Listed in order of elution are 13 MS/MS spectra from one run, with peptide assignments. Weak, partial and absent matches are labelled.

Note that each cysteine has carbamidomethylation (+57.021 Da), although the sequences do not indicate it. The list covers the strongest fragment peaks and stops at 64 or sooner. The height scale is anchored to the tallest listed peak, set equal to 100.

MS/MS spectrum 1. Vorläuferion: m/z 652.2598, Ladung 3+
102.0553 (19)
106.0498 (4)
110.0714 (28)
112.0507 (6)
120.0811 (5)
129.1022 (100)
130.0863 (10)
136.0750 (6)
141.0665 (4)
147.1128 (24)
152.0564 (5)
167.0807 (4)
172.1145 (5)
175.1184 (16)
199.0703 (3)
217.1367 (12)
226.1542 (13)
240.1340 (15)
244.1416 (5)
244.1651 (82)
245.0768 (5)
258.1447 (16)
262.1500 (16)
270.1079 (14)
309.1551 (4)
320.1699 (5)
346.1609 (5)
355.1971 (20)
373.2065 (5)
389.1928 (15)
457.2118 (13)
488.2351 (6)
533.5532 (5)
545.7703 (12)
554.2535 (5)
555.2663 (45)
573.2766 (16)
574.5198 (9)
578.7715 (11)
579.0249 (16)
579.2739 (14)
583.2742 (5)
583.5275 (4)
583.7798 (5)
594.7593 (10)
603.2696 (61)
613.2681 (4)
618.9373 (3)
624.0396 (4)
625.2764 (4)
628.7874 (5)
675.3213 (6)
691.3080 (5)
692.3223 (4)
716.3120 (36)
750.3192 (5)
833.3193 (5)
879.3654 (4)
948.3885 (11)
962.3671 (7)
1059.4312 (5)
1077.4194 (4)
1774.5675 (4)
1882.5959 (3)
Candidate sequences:
- SRSGS(+79.97)PGSSSYEHYESR with an M+2 precursor	0.40
- SRSGSPGSSSY(+79.97)EHYESR with an M+2 precursor	0.05
- SRS(+79.97)GSPGSSSYEHYESR with an M+2 precursor	0.05
Peak annotations (best match): 175.1184 (y1), 262.1500 (y2), 554.2535 (y4), 691.3080 (y5), 346.1609 (y5²⁺), 244.1416 (b2), 457.2118 (b5-H3PO4), 618.9373 (precursor-H3PO4³⁺), 102.0553 (Imm-E), 110.0714 (Imm-H), 136.0750 (Imm-Y)

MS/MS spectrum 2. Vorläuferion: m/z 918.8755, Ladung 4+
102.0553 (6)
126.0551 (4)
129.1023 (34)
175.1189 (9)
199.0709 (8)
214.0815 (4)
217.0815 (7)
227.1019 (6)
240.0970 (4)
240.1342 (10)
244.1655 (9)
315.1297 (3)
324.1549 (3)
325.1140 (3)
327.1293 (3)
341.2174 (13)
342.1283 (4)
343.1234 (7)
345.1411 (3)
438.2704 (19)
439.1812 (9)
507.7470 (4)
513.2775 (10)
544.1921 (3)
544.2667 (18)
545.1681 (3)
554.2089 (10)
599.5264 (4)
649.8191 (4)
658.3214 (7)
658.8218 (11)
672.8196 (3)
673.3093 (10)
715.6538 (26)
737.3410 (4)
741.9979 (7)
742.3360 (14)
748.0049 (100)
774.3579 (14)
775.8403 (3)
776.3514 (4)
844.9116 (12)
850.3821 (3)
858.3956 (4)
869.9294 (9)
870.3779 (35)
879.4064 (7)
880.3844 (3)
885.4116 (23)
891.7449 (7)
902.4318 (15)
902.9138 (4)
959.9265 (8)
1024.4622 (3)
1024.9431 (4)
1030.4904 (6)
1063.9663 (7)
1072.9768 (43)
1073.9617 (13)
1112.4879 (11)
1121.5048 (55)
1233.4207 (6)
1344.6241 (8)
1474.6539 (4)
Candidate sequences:
- GSSEQAES(+79.97)DNMDVPPEDDSKEGAGEQKTEHMTR with an M+1 precursor	0.35
- GSS(+79.97)EQAESDNMDVPPEDDSKEGAGEQKTEHMTR with an M+1 precursor	0.30
- GS(+79.97)SEQAESDNMDVPPEDDSKEGAGEQKTEHMTR with an M+1 precursor	0.25
Protein match: Interleukin enhancer-binding factor 3 (ILF3, Q12906)
Peak annotations (best match): 175.1189 (y1), 544.2667 (y4), 673.3093 (y5), 774.3579 (y6), 1344.6241 (y12), 672.8196 (y12²⁺), 737.3410 (y13²⁺), 844.9116 (y15²⁺), 959.9265 (y17²⁺), 1024.4622 (y18²⁺), 1072.9768 (y19²⁺), 715.6538 (y19³⁺), 1121.5048 (y20²⁺), 748.0049 (y20³⁺), 1063.9663 (y19-H2O²⁺), 1112.4879 (y20-H2O²⁺), 214.0815 (b3-H2O), 343.1234 (b4-H2O), 1233.4207 (b12-H3PO4), 199.0709 (internal SE-H2O), 217.0815 (internal SE), 227.1019 (internal PE), 315.1297 (internal GEQ), 324.1549 (internal PPE), 327.1293 (internal SEQ-H2O), 342.1283 (internal PED), 345.1411 (internal SEQ), 439.1812 (internal PPED), 544.1921 (internal PEDDS), 554.2089 (internal PPEDD), 102.0553 (Imm-E)

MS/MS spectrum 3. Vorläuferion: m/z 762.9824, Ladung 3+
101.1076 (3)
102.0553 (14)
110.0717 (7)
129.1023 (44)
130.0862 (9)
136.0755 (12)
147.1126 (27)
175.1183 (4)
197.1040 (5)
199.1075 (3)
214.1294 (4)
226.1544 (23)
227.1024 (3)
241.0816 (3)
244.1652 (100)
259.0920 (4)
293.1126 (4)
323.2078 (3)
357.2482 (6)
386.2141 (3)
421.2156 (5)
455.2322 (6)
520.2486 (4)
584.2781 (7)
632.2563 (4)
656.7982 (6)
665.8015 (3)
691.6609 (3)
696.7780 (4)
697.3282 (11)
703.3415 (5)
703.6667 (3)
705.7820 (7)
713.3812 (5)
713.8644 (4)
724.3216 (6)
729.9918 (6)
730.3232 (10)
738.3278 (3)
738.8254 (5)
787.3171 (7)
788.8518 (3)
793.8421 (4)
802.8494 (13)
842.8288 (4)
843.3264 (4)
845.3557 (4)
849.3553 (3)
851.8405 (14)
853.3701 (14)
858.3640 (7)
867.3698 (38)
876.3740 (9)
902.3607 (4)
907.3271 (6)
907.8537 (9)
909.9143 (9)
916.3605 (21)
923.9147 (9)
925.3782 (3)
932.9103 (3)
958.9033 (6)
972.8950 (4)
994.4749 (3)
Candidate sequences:
- GRTAS(+79.97)ETRSEGSEY(+79.97)EEIPK with an M+1 precursor	0.40
- GRTASETRSEGS(+79.97)EY(+79.97)EEIPK with an M+1 precursor	0.15
- GRTASET(+79.97)RS(+79.97)EGSEYEEIPK with an M+1 precursor	0.10
- GRTASETRS(+79.97)EGSEY(+79.97)EEIPK with an M+1 precursor	0.10
Peak annotations (best match): 147.1126 (y1), 244.1652 (y2), 357.2482 (y3), 858.3640 (y6), 802.8494 (y13²⁺), 867.3698 (y14²⁺), 214.1294 (b2), 386.2141 (b4), 129.1023 (y1-H2O), 130.0862 (y1-NH3), 226.1544 (y2-H2O), 793.8421 (y13-H2O²⁺), 197.1040 (b2-NH3), 455.2322 (b5-H3PO4), 584.2781 (b6-H3PO4), 421.2156 (b8-H3PO4²⁺), 665.8015 (b13-H3PO4²⁺), 705.7820 (b13-H2O²⁺), 787.3171 (b14-H3PO4²⁺), 851.8405 (b15-H3PO4²⁺), 916.3605 (b16-H3PO4²⁺), 972.8950 (b17-H3PO4²⁺), 729.9918 (precursor-H3PO4³⁺), 241.0816 (internal EE-H2O), 259.0920 (internal EE), 101.1076 (Imm-K), 102.0553 (Imm-E), 136.0755 (Imm-Y), 730.3232 (precursor-H3PO4³⁺ 13C)

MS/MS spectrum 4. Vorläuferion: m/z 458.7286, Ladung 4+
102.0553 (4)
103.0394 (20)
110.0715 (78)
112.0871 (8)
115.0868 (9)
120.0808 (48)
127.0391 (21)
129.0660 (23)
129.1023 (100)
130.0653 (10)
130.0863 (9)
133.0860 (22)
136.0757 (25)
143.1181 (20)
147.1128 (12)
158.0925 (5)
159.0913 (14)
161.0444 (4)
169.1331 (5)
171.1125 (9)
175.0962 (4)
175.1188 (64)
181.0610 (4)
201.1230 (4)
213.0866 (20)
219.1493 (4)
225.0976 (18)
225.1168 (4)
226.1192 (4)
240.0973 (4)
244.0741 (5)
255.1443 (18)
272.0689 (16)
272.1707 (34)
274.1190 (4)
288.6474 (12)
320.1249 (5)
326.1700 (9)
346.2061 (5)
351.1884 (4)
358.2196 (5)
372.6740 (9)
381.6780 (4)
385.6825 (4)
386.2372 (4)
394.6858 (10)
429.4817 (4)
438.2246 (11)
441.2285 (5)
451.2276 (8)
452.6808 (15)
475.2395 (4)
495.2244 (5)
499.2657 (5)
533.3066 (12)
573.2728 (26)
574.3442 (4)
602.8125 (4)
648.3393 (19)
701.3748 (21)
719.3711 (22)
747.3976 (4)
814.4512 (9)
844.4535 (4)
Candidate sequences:
- HSGKTT(+79.97)PDIIKDWPR with an M+1 precursor	0.65
- HSGKT(+79.97)TPDIIKDWPR with an M+1 precursor	0.25
Protein match: Treslin (TICRR, Q7Z2Z1)
Peak annotations (best match): 175.1188 (y1), 272.1707 (y2), 573.2728 (y4), 701.3748 (y5), 351.1884 (y5²⁺), 814.4512 (y6), 225.0976 (b2), 452.6808 (b8²⁺), 158.0925 (y1-NH3), 255.1443 (y2-NH3), 441.2285 (y3-NH3), 326.1700 (internal PDI), 110.0715 (Imm-H), 112.0871 (Imm-R-NH3), 159.0913 (Imm-W)

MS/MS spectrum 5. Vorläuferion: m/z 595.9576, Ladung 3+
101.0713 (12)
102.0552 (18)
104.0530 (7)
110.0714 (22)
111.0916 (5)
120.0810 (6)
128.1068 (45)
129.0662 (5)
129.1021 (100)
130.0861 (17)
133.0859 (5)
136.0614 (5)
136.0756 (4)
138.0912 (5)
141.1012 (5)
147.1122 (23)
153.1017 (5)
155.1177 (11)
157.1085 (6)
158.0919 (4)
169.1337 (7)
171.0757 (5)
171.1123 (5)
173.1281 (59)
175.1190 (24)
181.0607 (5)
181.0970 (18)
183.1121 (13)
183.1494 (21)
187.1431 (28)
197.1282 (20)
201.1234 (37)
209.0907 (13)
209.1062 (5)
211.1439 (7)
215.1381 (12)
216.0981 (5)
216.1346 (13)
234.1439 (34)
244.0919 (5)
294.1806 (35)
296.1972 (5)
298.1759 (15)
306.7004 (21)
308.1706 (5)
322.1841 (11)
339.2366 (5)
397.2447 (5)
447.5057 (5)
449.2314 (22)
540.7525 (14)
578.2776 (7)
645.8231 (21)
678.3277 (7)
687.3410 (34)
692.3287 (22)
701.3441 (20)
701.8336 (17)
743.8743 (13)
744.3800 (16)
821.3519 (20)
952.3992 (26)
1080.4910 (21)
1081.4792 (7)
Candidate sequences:
- VTLT(+79.97)PLKMENESQSK with an M+1 precursor	0.99
Modifications: phosphorylation on T4; Monoisotopic mass: 1783.8427 Da; Explained intensity: 65%; Backbone bonds with an ion: 10 of 14; Protein match: Histone-lysine N-methyltransferase 2A (KMT2A, Q03164); Order taken from the database: V1-T2, L3-T4, P5-L6, S12-Q13
Peak annotations: 147.1122 (y1), 234.1439 (y2), 449.2314 (y4), 578.2776 (y5), 692.3287 (y6), 821.3519 (y7), 952.3992 (y8), 1080.4910 (y9), 540.7525 (y9²⁺), 645.8231 (y11²⁺), 201.1234 (b2), 129.1021 (y1-H2O), 130.0861 (y1-NH3), 216.1346 (y2-H2O), 743.8743 (y13-H3PO4²⁺), 183.1121 (b2-H2O), 296.1972 (b3-H2O), 397.2447 (b4-H3PO4), 687.3410 (b6-H2O), 173.1281 (a2), 183.1494 (internal PL-CO), 187.1431 (internal TL-CO), 197.1282 (internal TL-H2O), 211.1439 (internal PL), 215.1381 (internal TL), 216.0981 (internal SQ), 244.0919 (internal EN), 339.2366 (internal PLK), 101.0713 (Imm-Q), 102.0552 (Imm-E), 104.0530 (Imm-M), 744.3800 (y13-H3PO4²⁺ 13C)

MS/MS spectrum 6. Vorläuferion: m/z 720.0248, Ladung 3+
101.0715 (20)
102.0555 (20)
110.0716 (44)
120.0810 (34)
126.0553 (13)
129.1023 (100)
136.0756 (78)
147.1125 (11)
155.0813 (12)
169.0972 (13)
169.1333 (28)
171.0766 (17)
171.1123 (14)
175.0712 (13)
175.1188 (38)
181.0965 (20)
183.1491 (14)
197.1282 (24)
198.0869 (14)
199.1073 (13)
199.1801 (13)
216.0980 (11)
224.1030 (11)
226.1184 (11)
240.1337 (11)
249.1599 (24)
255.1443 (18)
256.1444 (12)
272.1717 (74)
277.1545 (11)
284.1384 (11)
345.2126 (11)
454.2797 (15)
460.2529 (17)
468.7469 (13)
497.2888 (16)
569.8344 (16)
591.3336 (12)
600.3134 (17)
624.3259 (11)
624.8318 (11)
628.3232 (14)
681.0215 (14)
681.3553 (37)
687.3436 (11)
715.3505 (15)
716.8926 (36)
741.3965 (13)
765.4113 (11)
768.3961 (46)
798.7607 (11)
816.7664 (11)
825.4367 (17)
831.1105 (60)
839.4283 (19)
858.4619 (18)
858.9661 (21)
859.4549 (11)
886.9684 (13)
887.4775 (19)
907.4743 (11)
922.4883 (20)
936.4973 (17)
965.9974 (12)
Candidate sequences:
- QSAGPWPRPKGS(+79.97)LSMGPAPR with an M+1 precursor	0.75
Peak annotations: 175.1188 (y1), 272.1717 (y2), 628.3232 (y6), 715.3505 (y7), 216.0980 (b2), 255.1443 (y2-NH3), 716.8926 (y14-H3PO4²⁺), 858.4619 (y16-H3PO4²⁺), 886.9684 (y17-H3PO4²⁺), 922.4883 (y18-H3PO4²⁺), 198.0869 (b2-H2O), 101.0715 (a1), 226.1184 (internal AGP), 858.9661 (y16-H3PO4²⁺ 13C), 887.4775 (y17-H3PO4²⁺ 13C)

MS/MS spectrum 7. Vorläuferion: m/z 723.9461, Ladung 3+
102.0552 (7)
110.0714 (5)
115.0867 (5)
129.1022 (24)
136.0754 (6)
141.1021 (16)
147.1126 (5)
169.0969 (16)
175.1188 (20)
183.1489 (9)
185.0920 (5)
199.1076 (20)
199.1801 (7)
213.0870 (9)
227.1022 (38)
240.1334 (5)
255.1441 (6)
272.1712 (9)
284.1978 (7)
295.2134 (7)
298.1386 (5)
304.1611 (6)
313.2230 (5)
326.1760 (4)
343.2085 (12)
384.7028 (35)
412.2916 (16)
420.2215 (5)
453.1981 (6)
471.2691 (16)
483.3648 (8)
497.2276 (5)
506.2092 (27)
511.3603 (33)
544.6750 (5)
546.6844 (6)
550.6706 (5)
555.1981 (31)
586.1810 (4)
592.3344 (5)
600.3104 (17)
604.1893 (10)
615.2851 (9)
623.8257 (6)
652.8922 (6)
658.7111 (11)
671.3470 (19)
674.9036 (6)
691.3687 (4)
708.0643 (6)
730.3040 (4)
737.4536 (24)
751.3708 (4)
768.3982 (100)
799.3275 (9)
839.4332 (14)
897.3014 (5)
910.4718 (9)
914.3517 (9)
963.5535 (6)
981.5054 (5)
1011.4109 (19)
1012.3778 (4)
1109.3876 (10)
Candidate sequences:
- KKY(+79.97)SDDDEEEESEENSR with an M+1 precursor	0.15
- KKYSDDDEEEES(+79.97)EENSR with an M+1 precursor	0.10
- KKYSDDDEEEESEENS(+79.97)R with an M+1 precursor	0.05
Peak annotations (best match): 175.1188 (y1), 129.1022 (b2²⁺), 897.3014 (b14²⁺), 102.0552 (Imm-E), 136.0754 (Imm-Y)

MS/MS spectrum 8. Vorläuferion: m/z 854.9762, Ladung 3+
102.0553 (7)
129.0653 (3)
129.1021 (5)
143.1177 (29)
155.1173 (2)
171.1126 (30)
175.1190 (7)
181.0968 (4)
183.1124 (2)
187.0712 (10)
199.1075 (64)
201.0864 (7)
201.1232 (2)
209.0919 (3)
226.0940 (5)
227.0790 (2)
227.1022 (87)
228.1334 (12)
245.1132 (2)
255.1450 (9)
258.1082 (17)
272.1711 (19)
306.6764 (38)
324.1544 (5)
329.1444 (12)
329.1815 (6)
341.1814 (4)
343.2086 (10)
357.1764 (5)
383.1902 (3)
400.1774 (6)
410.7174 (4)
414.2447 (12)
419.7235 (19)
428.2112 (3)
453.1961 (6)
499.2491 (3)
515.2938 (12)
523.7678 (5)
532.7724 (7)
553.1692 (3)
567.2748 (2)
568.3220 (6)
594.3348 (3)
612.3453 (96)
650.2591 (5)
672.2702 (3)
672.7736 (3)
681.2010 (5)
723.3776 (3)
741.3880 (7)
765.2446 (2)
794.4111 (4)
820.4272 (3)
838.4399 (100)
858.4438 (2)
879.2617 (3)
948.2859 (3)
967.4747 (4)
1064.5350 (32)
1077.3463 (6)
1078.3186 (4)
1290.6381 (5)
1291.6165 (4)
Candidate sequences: unknown

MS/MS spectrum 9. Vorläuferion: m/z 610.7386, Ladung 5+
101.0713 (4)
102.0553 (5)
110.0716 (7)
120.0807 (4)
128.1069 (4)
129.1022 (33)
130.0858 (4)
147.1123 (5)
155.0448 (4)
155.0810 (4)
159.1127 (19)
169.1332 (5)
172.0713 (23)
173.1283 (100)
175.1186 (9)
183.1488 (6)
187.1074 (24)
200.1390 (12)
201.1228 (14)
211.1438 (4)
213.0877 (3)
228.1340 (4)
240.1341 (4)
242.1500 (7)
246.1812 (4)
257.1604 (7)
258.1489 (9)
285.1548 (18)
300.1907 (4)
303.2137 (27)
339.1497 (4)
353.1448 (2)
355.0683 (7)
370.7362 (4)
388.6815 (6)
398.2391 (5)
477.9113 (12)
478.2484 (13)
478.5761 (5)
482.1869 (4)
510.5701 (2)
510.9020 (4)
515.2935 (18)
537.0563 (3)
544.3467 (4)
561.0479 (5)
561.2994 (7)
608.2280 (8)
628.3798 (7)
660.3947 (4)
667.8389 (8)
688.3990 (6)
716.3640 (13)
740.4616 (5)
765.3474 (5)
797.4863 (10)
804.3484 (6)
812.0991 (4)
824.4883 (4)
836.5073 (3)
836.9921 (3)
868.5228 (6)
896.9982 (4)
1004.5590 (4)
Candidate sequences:
- SLGNILQAKPTSS(+79.97)PAKGPPQKAGPVAVQVK with an M+1 precursor	0.65
- SLGNILQAKPTS(+79.97)SPAKGPPQKAGPVAVQVK with an M+1 precursor	0.15
- SLGNILQAKPT(+79.97)SSPAKGPPQKAGPVAVQVK with an M+1 precursor	0.05
Protein match: Treacle protein (TCOF1, Q13428)
Peak annotations (best match): 147.1123 (y1), 246.1812 (y2), 544.3467 (y5), 740.4616 (y7), 370.7362 (y7²⁺), 797.4863 (y8), 868.5228 (y9), 688.3990 (y14²⁺), 836.5073 (y17²⁺), 201.1228 (b2), 258.1489 (b3), 129.1022 (y1-H2O), 130.0858 (y1-NH3), 240.1341 (b3-H2O), 173.1283 (a2), 257.1604 (internal AKG), 285.1548 (internal LGN), 398.2391 (internal LGNI), 101.0713 (Imm-Q)

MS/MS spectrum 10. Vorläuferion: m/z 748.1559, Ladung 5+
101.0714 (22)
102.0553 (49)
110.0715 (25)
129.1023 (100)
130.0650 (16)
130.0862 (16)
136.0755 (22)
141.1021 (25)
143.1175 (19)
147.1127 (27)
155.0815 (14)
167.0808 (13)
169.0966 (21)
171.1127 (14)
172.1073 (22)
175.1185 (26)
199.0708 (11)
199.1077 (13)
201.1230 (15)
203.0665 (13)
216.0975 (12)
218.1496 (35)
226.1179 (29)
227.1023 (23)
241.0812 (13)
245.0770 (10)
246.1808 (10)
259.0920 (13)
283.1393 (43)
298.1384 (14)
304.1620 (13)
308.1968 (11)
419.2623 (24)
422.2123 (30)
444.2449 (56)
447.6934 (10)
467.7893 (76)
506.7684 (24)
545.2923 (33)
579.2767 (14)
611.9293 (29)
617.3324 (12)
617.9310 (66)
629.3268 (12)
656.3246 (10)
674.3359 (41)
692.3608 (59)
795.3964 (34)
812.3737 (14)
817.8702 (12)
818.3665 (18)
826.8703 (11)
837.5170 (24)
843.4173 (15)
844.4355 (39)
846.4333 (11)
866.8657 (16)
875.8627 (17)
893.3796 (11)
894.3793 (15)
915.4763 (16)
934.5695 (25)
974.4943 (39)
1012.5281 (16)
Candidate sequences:
- TGKEYIPGQPPLSQSSDSS(+79.97)PTRNSEPAGLETPEAK with an M+1 precursor	0.30
- TGKEYIPGQPPLS(+79.97)QSSDSSPTRNSEPAGLETPEAK with an M+1 precursor	0.15
- TGKEYIPGQPPLSQSS(+79.97)DSSPTRNSEPAGLETPEAK with an M+1 precursor	0.10
- TGKEYIPGQPPLSQS(+79.97)SDSSPTRNSEPAGLETPEAK with an M+1 precursor	0.10
Peak annotations (best match): 147.1127 (y1), 218.1496 (y2), 444.2449 (y4), 545.2923 (y5), 674.3359 (y6), 844.4355 (y8), 915.4763 (y9), 1012.5281 (y10), 506.7684 (y10²⁺), 579.2767 (b5), 692.3608 (b6), 846.4333 (b8), 974.4943 (b9), 129.1023 (y1-H2O), 130.0862 (y1-NH3), 201.1230 (y2-NH3), 656.3246 (y6-H2O), 226.1179 (internal PAG), 283.1393 (internal PGQ), 298.1384 (internal EPA), 308.1968 (internal PPL), 101.0714 (Imm-Q), 102.0553 (Imm-E), 136.0755 (Imm-Y)

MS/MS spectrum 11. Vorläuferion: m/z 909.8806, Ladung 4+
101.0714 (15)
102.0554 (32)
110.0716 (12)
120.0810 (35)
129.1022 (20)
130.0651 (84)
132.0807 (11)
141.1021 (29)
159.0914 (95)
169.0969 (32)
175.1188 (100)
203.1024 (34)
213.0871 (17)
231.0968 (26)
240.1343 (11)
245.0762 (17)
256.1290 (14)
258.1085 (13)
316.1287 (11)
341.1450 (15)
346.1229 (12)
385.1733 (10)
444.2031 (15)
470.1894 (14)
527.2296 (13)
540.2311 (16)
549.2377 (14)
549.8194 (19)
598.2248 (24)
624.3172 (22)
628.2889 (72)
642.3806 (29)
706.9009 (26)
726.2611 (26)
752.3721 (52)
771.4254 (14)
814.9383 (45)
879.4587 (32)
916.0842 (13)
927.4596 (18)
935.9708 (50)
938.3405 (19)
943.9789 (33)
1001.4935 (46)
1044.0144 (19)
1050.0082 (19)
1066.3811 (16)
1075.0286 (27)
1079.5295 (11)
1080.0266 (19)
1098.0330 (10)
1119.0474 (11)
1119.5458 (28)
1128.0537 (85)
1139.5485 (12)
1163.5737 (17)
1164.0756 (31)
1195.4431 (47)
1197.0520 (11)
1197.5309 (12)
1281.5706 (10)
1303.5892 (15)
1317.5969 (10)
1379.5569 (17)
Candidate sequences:
- TEDGGWEWS(+79.97)DDEFDEESEEGKAAISQLRSPR with an M+1 precursor	0.90
Modifications: phosphorylation on S9; Monoisotopic mass: 3634.5009 Da; Explained intensity: 39%; Backbone bonds with an ion: 14 of 30; Protein match: Serine/threonine-protein kinase OSR1 (OXSR1, O95747); Order taken from the database: T1-E2, G4-D10, G20-K21, A22-P30
Peak annotations: 175.1188 (y1), 549.8194 (y10²⁺), 642.3806 (y12²⁺), 706.9009 (y13²⁺), 771.4254 (y14²⁺), 814.9383 (y15²⁺), 879.4587 (y16²⁺), 943.9789 (y17²⁺), 1001.4935 (y18²⁺), 1075.0286 (y19²⁺), 1139.5485 (y20²⁺), 1197.0520 (y21²⁺), 231.0968 (b2), 346.1229 (b3), 213.0871 (b2-H2O), 203.1024 (a2), 101.0714 (Imm-Q), 102.0554 (Imm-E), 120.0810 (Imm-F), 159.0914 (Imm-W)

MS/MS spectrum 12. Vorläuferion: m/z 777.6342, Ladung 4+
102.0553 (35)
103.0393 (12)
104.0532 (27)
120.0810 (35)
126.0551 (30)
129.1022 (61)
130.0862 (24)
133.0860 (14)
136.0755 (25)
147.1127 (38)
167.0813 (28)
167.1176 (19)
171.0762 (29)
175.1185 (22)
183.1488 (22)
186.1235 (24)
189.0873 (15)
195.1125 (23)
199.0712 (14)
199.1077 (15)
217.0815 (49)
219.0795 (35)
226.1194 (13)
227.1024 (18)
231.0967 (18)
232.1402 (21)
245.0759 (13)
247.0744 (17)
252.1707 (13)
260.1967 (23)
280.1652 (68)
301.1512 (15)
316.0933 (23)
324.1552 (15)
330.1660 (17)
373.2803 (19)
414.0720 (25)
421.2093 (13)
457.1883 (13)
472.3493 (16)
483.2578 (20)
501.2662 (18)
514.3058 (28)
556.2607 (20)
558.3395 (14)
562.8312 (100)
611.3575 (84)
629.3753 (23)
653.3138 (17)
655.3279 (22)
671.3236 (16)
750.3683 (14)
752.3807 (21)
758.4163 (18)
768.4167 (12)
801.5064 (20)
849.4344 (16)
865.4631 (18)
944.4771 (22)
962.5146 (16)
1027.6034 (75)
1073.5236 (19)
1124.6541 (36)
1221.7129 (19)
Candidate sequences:
- DMS(+79.97)PLSETEMALGKDVTPPPETEVVLIK with an M+1 precursor	0.85
Modifications: phosphorylation on S3; Monoisotopic mass: 3105.4903 Da; Explained intensity: 51%; Backbone bonds with an ion: 10 of 27; Protein match: Microtubule-associated protein 4 (MAP4, P27816); Order taken from the database: D1-M2, P4-T17, P20-E21, T22-V24
Peak annotations: 147.1127 (y1), 260.1967 (y2), 373.2803 (y3), 472.3493 (y4), 801.5064 (y7), 1027.6034 (y9), 514.3058 (y9²⁺), 1124.6541 (y10), 562.8312 (y10²⁺), 1221.7129 (y11), 611.3575 (y11²⁺), 247.0744 (b2), 414.0720 (b3), 129.1022 (y1-H2O), 130.0862 (y1-NH3), 316.0933 (b3-H3PO4), 219.0795 (a2), 301.1512 (internal GKD), 324.1552 (internal PPE), 330.1660 (internal LSE), 421.2093 (internal PPPE), 556.2607 (internal PETEV), 653.3138 (internal PPETEV), 655.3279 (internal PETEVV), 102.0553 (Imm-E), 104.0532 (Imm-M)

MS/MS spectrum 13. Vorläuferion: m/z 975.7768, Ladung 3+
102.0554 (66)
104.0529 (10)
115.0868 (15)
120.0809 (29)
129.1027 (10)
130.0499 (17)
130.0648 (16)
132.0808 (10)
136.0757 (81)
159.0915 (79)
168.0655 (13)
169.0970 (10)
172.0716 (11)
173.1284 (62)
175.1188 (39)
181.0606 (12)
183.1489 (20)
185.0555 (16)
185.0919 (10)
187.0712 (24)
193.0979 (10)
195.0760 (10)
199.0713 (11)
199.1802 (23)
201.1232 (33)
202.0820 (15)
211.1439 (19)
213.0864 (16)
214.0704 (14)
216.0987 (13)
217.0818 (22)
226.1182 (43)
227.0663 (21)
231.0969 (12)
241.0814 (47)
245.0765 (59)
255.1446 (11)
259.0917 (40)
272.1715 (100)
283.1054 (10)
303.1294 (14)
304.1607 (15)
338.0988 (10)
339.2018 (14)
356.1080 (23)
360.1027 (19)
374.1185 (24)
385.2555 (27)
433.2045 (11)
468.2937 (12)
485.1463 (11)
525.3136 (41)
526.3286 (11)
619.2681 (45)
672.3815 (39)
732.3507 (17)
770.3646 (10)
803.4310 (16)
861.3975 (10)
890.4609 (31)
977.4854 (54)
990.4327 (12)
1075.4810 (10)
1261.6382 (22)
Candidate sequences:
- SISNTSSGSMSPLWEGNLSSMFGT(+79.97)LPR with an M+2 precursor	0.90
Modifications: phosphorylation on T24; Monoisotopic mass: 2922.2929 Da; Explained intensity: 43%; Backbone bonds with an ion: 5 of 26; Protein match: Cytohesin-interacting protein (CYTIP, O60759); Order taken from the database: S1-I2, S3-M21, F22-T24
Peak annotations: 175.1188 (y1), 272.1715 (y2), 385.2555 (y3), 770.3646 (y6), 201.1232 (b2), 255.1446 (y2-NH3), 468.2937 (y4-H3PO4), 525.3136 (y5-H3PO4), 672.3815 (y6-H3PO4), 890.4609 (y8-H3PO4), 977.4854 (y9-H3PO4), 1261.6382 (y12-H3PO4), 173.1284 (a2), 303.1294 (internal SNT), 102.0554 (Imm-E), 104.0529 (Imm-M), 120.0809 (Imm-F), 159.0915 (Imm-W)

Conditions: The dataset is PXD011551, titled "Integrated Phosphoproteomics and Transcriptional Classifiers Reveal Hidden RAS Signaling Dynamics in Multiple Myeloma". Organism(s): Homo sapiens. Cells lysed in guanidine HCl, trypsin digested, desalted on C18, phosphopeptides enriched by Fe3+-IMAC; nanoLC 3.5 h gradient on C18, Q Exactive Plus, data-dependent HCD, label-free. The sample: health: multiple myeloma; strain: AMO-1; extract: phosphopeptide enrichment (Fe3+-IMAC). Peptides were produced with trypsin as the protease. Run on Q Exactive Plus, fragmented with HCD.